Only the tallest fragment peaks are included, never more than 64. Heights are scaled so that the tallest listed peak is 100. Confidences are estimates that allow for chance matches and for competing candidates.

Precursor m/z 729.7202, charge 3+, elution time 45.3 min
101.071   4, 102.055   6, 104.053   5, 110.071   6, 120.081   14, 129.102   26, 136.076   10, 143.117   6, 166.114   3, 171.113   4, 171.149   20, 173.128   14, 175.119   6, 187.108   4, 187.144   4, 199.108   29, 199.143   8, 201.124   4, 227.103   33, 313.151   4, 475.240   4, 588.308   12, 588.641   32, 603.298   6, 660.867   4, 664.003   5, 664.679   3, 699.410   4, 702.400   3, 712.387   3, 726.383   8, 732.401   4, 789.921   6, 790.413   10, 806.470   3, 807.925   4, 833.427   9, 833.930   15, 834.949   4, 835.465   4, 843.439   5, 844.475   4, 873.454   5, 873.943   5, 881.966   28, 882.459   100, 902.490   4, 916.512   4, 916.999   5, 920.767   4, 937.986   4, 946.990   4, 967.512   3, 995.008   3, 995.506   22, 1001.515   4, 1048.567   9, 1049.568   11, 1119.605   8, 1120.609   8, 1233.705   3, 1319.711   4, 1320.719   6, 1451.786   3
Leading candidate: VVPEPSGAMSLAGFLKQWNR
Conf.: 99%
Modifications: none | Formula: C99H155N27O27S | Monoisotopic mass: 2186.1306 Da | Bonds covered: 11 of 19 | Protein: threonine ammonia-lyase (Amuc_0585, B2UPE5) | Protein's organism: Akkermansia muciniphila | Residues the ladder does not order: P3-E4, G7-M9, S10-L11, G13-F14, L15-K16, W18-N19
Ions assigned: 101.071 -> imm. Q; 102.055 -> imm. E; 104.053 -> imm. M; 120.081 -> imm. F; 171.149 -> a2; 175.119 -> y1; 199.143 -> b2; 313.151 -> internal PSGA; 475.240 -> y3; 603.298 -> y4; 789.921 -> y14^2+; 833.427 -> y15^2+; 833.930 -> y15^2+ 13C; 844.475 -> y6; 881.966 -> y16^2+; 995.008 -> y18^2+; 1048.567 -> y8; 1049.568 -> y8 13C; 1119.605 -> y9; 1120.609 -> y9 13C; 1319.711 -> y11; 1320.719 -> y11 13C

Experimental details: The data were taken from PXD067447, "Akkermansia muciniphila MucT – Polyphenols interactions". Organism: Akkermansia muciniphila ATCC BAA-835. Experimental condition: strain: MucT (ATCC BAA-835); material: cells; medium: basal medium; treatment: vehicle control; time: 21 h. Peptides were generated by digestion with trypsin. Spectra were recorded on Orbitrap Exploris 480 using HCD fragmentation.